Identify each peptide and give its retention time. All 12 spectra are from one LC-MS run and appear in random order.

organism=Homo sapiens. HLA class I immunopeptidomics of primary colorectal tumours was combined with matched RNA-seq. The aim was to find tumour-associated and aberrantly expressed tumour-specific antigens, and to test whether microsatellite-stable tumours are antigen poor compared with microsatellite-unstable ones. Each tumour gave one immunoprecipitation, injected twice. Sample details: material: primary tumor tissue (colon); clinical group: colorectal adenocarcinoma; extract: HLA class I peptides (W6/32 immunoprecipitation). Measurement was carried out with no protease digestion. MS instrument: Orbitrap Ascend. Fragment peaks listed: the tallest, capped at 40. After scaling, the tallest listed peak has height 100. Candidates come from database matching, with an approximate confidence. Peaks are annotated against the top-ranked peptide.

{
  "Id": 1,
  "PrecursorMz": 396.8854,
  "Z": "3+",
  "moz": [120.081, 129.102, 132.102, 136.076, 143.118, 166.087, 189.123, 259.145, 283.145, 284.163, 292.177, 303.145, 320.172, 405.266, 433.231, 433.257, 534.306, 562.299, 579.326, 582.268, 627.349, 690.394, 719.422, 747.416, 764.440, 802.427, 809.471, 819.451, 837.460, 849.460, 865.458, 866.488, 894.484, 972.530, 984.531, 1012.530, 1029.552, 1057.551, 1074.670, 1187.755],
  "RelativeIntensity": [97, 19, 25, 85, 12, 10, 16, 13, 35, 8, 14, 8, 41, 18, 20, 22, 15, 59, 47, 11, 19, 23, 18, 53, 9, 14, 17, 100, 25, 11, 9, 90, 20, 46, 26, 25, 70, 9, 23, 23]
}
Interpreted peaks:
132.10: y(1) +L
189.12: y(2) +G
627.35: y(5) +KFY
320.17: b(2) +RY
433.26: b(3) +L
562.30: b(4) +E
690.39: b(5) +K
837.46: b(6) +F
1057.55: b(8) +YG
303.15: b(2)-NH3
819.45: b(6)-H2O
292.18: a(2)
405.27: a(3)
534.31: a(4)
809.47: a(6)
1029.55: a(8)
120.08: F immonium
136.08: Y immonium
Top hit: RYLEKFYGL
Certainty: confident
tR = 77.8 min

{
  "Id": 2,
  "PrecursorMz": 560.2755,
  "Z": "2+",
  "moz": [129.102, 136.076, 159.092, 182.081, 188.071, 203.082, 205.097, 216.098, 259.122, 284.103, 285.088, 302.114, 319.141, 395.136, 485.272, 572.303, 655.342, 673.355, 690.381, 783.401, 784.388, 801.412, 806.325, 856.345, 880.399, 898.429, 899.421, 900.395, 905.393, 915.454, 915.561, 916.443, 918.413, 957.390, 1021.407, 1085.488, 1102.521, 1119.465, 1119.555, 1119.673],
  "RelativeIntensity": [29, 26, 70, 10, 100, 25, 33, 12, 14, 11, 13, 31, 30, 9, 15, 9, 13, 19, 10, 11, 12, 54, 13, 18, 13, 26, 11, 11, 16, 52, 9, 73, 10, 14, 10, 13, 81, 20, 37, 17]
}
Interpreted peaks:
205.10: y(1) +W
319.14: y(2) +N
485.27: b(4)
572.30: b(5) +S
673.36: b(6) +T
801.41: b(7) +Q
915.45: b(8) +N
302.11: y(2)-NH3
655.34: b(6)-H2O
783.40: b(7)-H2O
784.39: b(7)-NH3
898.43: b(8)-NH3
159.09: W immonium
Top hit: KINESTQNW
Certainty: confident
tR = 41.8 min

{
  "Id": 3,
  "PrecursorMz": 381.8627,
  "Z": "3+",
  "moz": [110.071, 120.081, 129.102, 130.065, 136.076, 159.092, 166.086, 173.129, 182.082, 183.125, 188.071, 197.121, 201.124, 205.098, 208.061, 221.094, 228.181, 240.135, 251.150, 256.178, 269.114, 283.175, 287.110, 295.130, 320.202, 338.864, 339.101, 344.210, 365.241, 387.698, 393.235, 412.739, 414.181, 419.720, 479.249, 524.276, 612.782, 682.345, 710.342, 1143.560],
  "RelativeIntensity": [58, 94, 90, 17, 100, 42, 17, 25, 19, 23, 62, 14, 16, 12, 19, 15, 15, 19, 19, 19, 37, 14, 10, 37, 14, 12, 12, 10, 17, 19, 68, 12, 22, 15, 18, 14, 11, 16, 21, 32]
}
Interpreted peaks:
205.10: y(1) +W
256.18: b(2) +RV
393.24: b(3) +H
197.12: b(3)++
524.28: b(4) +M
710.34: b(6) +GE
419.72: b(7)++ +K
120.08: b(2)-NH3++
228.18: a(2)
365.24: a(3)
682.35: a(6)
110.07: H immonium
159.09: W immonium
Top hit: RVHMGEKTW
Certainty: confident
tR = 32.6 min

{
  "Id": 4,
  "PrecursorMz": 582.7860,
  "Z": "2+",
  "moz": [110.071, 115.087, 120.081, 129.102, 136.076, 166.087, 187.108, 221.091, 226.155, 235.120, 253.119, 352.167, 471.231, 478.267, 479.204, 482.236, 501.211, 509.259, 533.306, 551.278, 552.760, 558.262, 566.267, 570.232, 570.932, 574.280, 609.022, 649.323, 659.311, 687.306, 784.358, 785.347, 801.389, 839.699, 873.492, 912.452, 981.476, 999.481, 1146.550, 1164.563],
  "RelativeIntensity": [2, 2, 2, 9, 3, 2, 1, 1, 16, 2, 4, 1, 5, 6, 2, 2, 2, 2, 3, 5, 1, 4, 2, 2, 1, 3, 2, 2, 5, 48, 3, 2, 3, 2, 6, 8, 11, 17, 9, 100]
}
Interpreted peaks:
166.09: y(1) +F
253.12: y(2) +S
478.27: y(4) +PK
471.23: b(4)
558.26: b(5) +S
687.31: b(6) +E
784.36: b(7) +P
912.45: b(8) +K
999.48: b(9) +S
981.48: b(9)-H2O
659.31: a(6)
1164.56: parent
120.08: F immonium
Top hit: RAQDSEPKSF
Certainty: confident
tR = 23.6 min

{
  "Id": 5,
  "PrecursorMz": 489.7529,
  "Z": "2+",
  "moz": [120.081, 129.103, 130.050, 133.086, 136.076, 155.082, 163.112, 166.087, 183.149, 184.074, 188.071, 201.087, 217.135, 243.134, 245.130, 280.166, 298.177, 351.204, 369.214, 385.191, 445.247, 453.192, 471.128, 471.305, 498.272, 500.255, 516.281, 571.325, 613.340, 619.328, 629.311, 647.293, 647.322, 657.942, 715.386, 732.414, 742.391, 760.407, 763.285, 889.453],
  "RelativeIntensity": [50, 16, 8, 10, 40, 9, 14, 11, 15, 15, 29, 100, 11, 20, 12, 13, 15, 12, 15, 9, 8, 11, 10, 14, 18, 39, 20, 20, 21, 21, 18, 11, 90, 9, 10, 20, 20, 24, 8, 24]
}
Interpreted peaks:
245.13: b(2) +FP
445.25: b(4) +LS
516.28: b(5) +A
647.32: b(6) +M
760.41: b(7) +L
889.45: b(8) +E
201.09: y(2)-H2O
498.27: b(5)-H2O
629.31: b(6)-H2O
742.39: b(7)-H2O
217.14: a(2)
619.33: a(6)
732.41: a(7)
243.13: internal LE
280.17: internal PLS-H2O
298.18: internal PLS
369.21: internal PLSA
500.26: internal PLSAM
613.34: internal PLSAML
120.08: F immonium
Top hit: FPLSAMLEA
Certainty: confident
tR = 112.5 min

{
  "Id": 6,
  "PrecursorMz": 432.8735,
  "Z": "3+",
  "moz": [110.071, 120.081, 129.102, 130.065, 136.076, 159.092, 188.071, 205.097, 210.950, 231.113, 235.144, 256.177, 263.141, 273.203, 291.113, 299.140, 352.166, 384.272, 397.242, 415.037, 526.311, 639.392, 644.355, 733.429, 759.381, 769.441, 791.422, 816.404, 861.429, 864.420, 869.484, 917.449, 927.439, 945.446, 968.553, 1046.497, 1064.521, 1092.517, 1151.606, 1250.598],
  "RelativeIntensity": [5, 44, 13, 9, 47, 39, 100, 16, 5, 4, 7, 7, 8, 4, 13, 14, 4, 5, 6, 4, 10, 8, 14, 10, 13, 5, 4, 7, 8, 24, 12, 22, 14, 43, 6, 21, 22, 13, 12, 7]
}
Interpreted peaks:
205.10: y(1) +W
352.17: y(2) +F
256.18: b(2) +RV
384.27: b(3) +K
644.36: b(5) +ME
759.38: b(6) +D
816.40: b(7) +G
945.45: b(8) +E
1092.52: b(9) +F
120.08: b(2)-NH3++
927.44: b(8)-H2O
917.45: a(8)
1064.52: a(9)
159.09: W immonium
Top hit: RVKMEDGEFW
Certainty: confident
tR = 71.0 min

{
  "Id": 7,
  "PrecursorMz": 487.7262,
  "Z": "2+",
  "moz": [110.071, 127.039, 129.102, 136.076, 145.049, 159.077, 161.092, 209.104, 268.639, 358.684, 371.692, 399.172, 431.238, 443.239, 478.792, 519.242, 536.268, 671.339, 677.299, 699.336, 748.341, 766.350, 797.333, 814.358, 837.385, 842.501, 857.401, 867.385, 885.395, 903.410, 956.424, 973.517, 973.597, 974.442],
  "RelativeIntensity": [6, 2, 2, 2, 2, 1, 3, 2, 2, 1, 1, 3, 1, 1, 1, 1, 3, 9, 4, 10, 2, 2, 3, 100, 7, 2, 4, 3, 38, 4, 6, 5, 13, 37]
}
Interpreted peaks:
161.09: y(2) +AA
766.35: y(7)
837.39: y(8) +A
209.10: b(2) +HA
536.27: b(5) +RGN
268.64: b(5)++
699.34: b(6) +Y
814.36: b(7) +D
885.40: b(8) +A
748.34: y(7)-H2O
519.24: b(5)-NH3
797.33: b(7)-NH3
399.17: b(7)-NH3++
867.39: b(8)-H2O
671.34: a(6)
857.40: a(8)
974.44: parent
110.07: H immonium
136.08: Y immonium
Top hit: HARGNYDAA
Certainty: confident
tR = 10.8 min

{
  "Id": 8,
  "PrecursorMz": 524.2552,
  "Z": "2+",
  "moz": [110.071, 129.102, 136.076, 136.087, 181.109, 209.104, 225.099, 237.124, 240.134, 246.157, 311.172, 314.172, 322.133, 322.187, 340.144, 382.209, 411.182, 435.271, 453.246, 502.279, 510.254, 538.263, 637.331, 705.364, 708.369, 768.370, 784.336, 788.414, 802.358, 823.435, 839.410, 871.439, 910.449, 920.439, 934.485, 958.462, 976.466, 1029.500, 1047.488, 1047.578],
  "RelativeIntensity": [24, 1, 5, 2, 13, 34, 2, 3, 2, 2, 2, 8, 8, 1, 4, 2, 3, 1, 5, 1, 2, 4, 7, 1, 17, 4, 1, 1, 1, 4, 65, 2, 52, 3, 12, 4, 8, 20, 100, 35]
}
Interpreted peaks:
246.16: y(2) +RA
538.26: y(4) +YE
637.33: y(5) +V
708.37: y(6) +A
839.41: y(7) +M
910.45: y(8) +A
209.10: b(2) +HA
340.14: b(3) +M
411.18: b(4) +A
510.25: b(5) +V
802.36: b(7) +YE
958.46: b(8) +R
322.13: b(3)-H2O
181.11: a(2)
110.07: H immonium
136.08: Y immonium
Top hit: HAMAVYERA
Certainty: confident
tR = 30.3 min

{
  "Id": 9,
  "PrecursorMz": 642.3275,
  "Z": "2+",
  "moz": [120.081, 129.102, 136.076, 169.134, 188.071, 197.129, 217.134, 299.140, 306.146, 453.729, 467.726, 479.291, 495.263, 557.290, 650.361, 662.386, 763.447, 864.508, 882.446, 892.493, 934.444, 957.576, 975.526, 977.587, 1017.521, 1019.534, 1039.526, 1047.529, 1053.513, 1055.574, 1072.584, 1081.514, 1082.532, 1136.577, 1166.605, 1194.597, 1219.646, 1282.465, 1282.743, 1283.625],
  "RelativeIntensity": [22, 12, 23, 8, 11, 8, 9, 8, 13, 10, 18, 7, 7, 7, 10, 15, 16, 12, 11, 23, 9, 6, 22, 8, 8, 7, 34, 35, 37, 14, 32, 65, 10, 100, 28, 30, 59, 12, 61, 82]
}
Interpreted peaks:
650.36: y(5)
763.45: y(6) +I
892.49: y(7) +E
1039.53: y(8) +M(ox)
1136.58: y(9) +P
1081.51: b(8)
1194.60: b(9) +L
975.53: y(8)-CH4SO
1072.58: y(9)-CH4SO
1017.52: b(8)-CH4SO
217.13: a(2)
1053.51: a(8)
1166.61: a(9)
120.08: F immonium
136.08: Y immonium
Top hit: FPM(ox)EIRQYLA
Certainty: confident
tR = 83.0 min

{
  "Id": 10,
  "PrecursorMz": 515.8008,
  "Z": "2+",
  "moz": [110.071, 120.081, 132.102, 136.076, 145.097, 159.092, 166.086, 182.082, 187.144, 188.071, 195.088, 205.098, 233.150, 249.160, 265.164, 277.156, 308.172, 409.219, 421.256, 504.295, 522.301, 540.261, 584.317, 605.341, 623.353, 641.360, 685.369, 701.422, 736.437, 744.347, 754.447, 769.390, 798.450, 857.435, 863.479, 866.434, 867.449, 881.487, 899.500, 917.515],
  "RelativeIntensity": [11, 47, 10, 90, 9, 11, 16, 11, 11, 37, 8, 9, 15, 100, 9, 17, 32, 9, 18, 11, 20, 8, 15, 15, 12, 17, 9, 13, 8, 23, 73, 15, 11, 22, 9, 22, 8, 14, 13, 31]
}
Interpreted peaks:
132.10: y(1) +L
233.15: y(2) +T
641.36: y(6)
754.45: y(7) +I
917.52: y(8) +Y
277.16: b(2) +LY
584.32: b(5) +IGH
798.45: b(7) +LT
899.50: b(8) +T
623.35: y(6)-H2O
736.44: y(7)-H2O
881.49: b(8)-H2O
249.16: a(2)
195.09: internal GH
308.17: internal IGH
409.22: internal GHLT
421.26: internal IGHL
110.07: H immonium
136.08: Y immonium
Top hit: LYIGHLTTL
Certainty: confident
tR = 87.3 min

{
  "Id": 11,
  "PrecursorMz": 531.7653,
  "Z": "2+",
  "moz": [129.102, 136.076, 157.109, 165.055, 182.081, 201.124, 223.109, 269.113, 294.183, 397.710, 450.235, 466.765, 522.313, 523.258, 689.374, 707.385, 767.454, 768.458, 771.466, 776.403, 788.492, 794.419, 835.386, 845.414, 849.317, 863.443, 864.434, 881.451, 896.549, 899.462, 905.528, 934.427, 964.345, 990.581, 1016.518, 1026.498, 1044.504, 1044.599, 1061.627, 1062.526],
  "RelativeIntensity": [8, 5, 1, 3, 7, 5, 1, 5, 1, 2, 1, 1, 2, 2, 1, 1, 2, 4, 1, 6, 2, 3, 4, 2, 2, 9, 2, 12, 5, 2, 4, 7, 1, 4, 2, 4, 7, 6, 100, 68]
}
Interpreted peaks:
182.08: y(1) +Y
269.11: y(2) +S
934.43: y(8)
707.39: b(6)
794.42: b(7) +S
397.71: b(7)++
881.45: b(8) +S
689.37: b(6)-H2O
776.40: b(7)-H2O
863.44: b(8)-H2O
1062.53: parent
136.08: Y immonium
Top hit: KSRSFTSSY
Certainty: confident
tR = 29.3 min

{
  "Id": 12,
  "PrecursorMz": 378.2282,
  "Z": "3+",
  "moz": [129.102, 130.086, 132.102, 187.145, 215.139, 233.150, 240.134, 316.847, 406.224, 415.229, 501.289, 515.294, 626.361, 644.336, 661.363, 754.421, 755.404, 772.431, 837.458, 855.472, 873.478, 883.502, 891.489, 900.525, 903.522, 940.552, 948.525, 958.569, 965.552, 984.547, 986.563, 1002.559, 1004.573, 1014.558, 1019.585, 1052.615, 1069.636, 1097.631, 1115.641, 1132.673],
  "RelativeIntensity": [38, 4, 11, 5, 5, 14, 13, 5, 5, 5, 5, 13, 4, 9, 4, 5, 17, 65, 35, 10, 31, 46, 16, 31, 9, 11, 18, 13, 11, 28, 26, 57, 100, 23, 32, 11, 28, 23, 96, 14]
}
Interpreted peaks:
132.10: y(1) +L
233.15: y(2) +T
903.52: y(7)
1004.57: y(8) +T
515.29: b(4)
772.43: b(6) +KE
900.53: b(7) +K
501.29: b(8)++ +T
215.14: y(2)-H2O
986.56: y(8)-H2O
626.36: b(5)-NH3
754.42: b(6)-H2O
755.40: b(6)-NH3
883.50: b(7)-NH3
984.55: b(8)-NH3
1132.67: parent
Top hit: KTREKEKTL
Certainty: confident
tR = 8.8 min